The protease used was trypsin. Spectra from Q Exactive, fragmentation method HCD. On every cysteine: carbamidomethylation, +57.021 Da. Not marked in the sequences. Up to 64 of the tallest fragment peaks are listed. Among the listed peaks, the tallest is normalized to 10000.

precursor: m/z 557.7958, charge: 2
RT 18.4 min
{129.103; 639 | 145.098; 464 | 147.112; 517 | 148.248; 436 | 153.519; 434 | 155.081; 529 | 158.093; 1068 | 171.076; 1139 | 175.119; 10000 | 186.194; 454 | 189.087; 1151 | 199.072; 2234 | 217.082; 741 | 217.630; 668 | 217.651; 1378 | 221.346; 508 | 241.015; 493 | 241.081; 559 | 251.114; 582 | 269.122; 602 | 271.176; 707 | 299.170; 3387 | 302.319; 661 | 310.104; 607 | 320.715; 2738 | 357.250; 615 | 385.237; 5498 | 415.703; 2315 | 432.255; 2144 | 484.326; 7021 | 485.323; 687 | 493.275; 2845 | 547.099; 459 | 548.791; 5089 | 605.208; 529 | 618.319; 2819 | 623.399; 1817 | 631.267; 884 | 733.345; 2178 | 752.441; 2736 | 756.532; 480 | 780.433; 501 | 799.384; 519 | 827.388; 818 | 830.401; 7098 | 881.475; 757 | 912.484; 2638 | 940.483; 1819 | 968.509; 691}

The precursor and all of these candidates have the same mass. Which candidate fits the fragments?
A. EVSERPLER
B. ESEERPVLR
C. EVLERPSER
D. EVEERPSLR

B, peptide ESEERPVLR. Matched b and y ions by option: 3 for A, 8 for B, 3 for C and 4 for D.

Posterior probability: 0.99
Fragment ions: 158.093 is y1-NH3 | 175.119 is y1 | 189.087 is a2 | 199.072 is b2-H2O | 217.082 is b2 | 271.176 is y2-NH3 | 320.715 is y5²⁺ | 385.237 is y6²⁺ | 484.326 is y4 | 493.275 is y8²⁺ | 548.791 is parent-H2O²⁺ | 623.399 is y5-NH3 | 631.267 is b5 | 752.441 is y6-NH3 | 827.388 is b7 | 881.475 is y7-NH3 | 968.509 is y8-NH3
Probable co-eluting peptide: ATLPDADKER/2 at m/z 558.29, with 432.255 is y3 | 618.319 is y5 | 733.345 is y6 | 830.401 is y7